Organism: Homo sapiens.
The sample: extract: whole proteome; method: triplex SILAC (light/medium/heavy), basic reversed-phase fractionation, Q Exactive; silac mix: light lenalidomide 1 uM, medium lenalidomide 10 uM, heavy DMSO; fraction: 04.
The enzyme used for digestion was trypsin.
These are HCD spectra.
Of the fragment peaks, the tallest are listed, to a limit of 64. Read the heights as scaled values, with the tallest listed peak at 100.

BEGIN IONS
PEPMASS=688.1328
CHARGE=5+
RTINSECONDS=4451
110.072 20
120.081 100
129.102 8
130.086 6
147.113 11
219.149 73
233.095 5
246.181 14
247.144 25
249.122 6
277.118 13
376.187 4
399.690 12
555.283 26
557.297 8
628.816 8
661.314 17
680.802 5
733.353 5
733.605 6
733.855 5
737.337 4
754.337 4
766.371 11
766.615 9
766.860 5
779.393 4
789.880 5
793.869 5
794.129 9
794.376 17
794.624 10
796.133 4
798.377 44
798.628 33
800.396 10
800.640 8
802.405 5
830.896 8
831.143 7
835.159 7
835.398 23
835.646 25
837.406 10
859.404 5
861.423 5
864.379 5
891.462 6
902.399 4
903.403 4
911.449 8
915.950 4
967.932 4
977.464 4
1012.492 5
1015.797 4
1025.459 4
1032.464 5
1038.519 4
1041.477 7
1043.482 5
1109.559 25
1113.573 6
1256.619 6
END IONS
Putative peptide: VFEMSQDKNLYHNLC[+57.0215]TSLFPTIHGNDEVK (prob. 99%)
Elemental formula: C151H230N40O48S2
Monoisotopic mass: 3435.6228 Da
Precursor error: +1.4 ppm
Intensity explained: 58%
Protein's organism: Homo sapiens
Observed mass: 3435.628 Da
Stretches of unproven order: V1-F2, S5-N13, T16-L18, P20-T21, G24-E27
Fragment matches: imm. F 120.081, a2 219.149, y7 798.377, y10²⁺ 555.283, b2 247.144, y10 1109.559, imm. H 110.072, y6 661.314, y2 246.181, internal FE 277.118, y7²⁺ 399.690, y1 147.113, y11²⁺ 628.816, y8 911.449, y1-H2O 129.102, y1-NH3 130.086, y11 1256.619, internal FE-CO 249.122, y15²⁺ 859.404, y25³⁺ 977.464, y14²⁺ 779.393, b3 376.187, b17-H2O²⁺ 1025.459, y16²⁺ 915.950